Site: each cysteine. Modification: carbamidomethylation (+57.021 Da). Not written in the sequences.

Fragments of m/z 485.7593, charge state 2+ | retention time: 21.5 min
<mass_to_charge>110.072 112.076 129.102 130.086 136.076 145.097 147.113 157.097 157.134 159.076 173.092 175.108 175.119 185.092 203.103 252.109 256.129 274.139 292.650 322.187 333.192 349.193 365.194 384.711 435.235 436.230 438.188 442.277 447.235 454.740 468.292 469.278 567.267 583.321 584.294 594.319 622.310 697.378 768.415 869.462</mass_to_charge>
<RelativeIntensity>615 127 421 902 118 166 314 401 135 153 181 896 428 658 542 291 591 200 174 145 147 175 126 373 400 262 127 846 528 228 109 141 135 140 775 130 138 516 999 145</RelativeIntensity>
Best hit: TTALHNWK [very strong]
Mods: none
Formula: C44H67N13O12
Theoretical neutral mass: 969.5032 Da
Bond coverage: 7 of 7
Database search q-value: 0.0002
Source protein: Ubc-like protein (A0A0F7SX58)
Order not fixed by the main ion series: none
Labelled peaks:
147.113: y1 +K
333.192: y2 +W
447.235: y3 +N
584.294: y4 +H
292.650: y4^2
697.378: y5 +L
349.193: y5^2
768.415: y6 +A
384.711: y6^2
869.462: y7 +T
435.235: y7^2
203.103: b2 +TT
274.139: b3 +A
129.102: y1-18
130.086: y1-17
567.267: y4-17
185.092: b2-18
256.129: b3-18
175.108: a2
145.097: int(TA-28)
173.092: int(TA)
252.109: int(HN)
322.187: int(ALH)
365.194: int(LHN)
436.230: int(ALHN)
438.188: int(HNW)
110.072: imm H

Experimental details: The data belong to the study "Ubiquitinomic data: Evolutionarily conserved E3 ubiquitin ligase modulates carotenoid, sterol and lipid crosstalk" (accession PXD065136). Taxon: Phaffia rhodozyma. Sample details: strain: CBS 6938; genotype: wild type; material: cells; time: 12 h culture; extract: K-ε-GG ubiquitin remnant peptide enrichment. Protein cleavage by trypsin. Measured on Q Exactive HF-X (HCD).